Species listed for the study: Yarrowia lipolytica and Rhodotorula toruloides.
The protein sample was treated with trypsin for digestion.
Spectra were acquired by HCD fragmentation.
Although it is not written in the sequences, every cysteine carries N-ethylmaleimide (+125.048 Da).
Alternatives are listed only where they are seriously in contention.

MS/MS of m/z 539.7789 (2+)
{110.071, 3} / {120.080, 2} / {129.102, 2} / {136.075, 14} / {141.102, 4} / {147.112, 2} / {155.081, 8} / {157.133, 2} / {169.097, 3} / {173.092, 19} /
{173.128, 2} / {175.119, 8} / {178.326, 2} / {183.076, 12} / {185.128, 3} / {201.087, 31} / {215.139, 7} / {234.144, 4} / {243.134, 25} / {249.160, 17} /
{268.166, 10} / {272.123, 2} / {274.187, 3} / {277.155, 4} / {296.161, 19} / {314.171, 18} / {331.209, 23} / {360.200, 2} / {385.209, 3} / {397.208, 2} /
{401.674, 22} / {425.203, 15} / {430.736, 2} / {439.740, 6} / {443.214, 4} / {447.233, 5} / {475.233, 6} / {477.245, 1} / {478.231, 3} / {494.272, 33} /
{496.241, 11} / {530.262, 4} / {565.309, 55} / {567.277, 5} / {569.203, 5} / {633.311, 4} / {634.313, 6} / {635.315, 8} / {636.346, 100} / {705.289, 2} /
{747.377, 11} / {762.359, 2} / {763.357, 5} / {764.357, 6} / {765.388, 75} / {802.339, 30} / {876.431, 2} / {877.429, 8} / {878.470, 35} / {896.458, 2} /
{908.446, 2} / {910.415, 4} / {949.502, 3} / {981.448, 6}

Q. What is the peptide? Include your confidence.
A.
1. EALEAAYGVR (near certain, 99%)

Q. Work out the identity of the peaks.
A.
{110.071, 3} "?" / {120.080, 2} "?" / {129.102, 2} "?" / {136.075, 14} "imm(Y)" / {141.102, 4} "?" / {147.112, 2} "?" / {155.081, 8} "?" / {157.133, 2} "AL-28 internal" / {169.097, 3} "?" / {173.092, 19} "a2" /
{173.128, 2} "?" / {175.119, 8} "y1" / {178.326, 2} "?" / {183.076, 12} "b2-18" / {185.128, 3} "AL internal" / {201.087, 31} "b2" / {215.139, 7} "LE-28 internal" / {234.144, 4} "?" / {243.134, 25} "LE internal" / {249.160, 17} "?" /
{268.166, 10} "?" / {272.123, 2} "EAA internal" / {274.187, 3} "y2" / {277.155, 4} "?" / {296.161, 19} "b3-18" / {314.171, 18} "b3" / {331.209, 23} "y3" / {360.200, 2} "?" / {385.209, 3} "ALEA internal" / {397.208, 2} "?" /
{401.674, 22} "?" / {425.203, 15} "b4-18" / {430.736, 2} "y8-18^2" / {439.740, 6} "y8^2" / {443.214, 4} "b4" / {447.233, 5} "?" / {475.233, 6} "?" / {477.245, 1} "y4-17" / {478.231, 3} "?" / {494.272, 33} "y4" /
{496.241, 11} "b5-18" / {530.262, 4} "?" / {565.309, 55} "y5" / {567.277, 5} "b6-18" / {569.203, 5} "?" / {633.311, 4} "?" / {634.313, 6} "?" / {635.315, 8} "?" / {636.346, 100} "y6" / {705.289, 2} "?" /
{747.377, 11} "y7-18" / {762.359, 2} "?" / {763.357, 5} "?" / {764.357, 6} "?" / {765.388, 75} "y7" / {802.339, 30} "?" / {876.431, 2} "?" / {877.429, 8} "?" / {878.470, 35} "y8" / {896.458, 2} "?" /
{908.446, 2} "?" / {910.415, 4} "?" / {949.502, 3} "y9" / {981.448, 6} "?"

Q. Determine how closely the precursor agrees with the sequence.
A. Error in ppm: -2.1 (calculated m/z 539.7800).

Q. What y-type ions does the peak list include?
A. y1, y2, y3, y4, y5, y6, y7, y8 and y9.

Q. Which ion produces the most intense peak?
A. At m/z 636.346: y6, corresponding to the last 6 residues (AAYGVR), charge 1+.